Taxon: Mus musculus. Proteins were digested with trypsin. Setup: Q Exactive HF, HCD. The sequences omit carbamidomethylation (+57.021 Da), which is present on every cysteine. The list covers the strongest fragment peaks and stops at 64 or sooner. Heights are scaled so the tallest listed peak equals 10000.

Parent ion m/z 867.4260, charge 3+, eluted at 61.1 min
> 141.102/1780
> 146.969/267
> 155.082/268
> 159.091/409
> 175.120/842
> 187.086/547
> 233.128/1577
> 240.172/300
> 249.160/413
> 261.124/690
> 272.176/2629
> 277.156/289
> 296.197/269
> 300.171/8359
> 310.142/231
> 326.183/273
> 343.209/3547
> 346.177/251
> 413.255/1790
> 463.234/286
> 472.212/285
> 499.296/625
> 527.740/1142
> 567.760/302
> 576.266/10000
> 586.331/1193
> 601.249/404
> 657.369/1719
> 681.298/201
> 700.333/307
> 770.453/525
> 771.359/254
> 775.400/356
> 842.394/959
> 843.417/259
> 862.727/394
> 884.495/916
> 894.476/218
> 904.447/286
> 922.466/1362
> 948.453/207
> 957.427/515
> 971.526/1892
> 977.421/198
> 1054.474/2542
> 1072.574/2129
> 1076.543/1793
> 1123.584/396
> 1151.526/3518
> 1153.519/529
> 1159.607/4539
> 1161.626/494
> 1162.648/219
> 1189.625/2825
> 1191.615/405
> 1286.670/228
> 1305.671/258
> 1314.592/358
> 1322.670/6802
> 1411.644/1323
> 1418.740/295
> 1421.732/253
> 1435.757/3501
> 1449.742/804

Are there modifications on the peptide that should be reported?
No modifications to list.

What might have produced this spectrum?
KLFQEEFPGIPYPPDAAVECHR (99%)

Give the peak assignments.
y10^2+ = 576.266; y10 = 1151.526; b10 = 1189.625; y9 = 1054.474; b9 = 1076.543; b7 = 922.466; y12 = 1411.644; y9^2+ = 527.740; y7 = 842.394; y1 = 175.120; b12 = 1449.742; y8 = 957.427; a10 = 1161.626; y4 = 601.249; y11 = 1314.592; b6 = 775.400; y10-NH3^2+ = 567.760; b7-H2O = 904.447; y3 = 472.212; y6 = 771.359; int(PPD) = 310.142; b11 = 1286.670; a7 = 894.476

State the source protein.
Hemopexin (Hpx, Q91X72), residues 129 to 150; it is shared, with other genes numbering 1.

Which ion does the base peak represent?
Ion: y10^2+. m/z: 576.266. Corresponds to the last 10 residues (PPDAAVECHR), charge 2+.

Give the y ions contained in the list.
y1, y3, y4, y6, y7, y8, y9, y10, y11 and y12.

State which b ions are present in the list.
b6, b7, b9, b10, b11 and b12.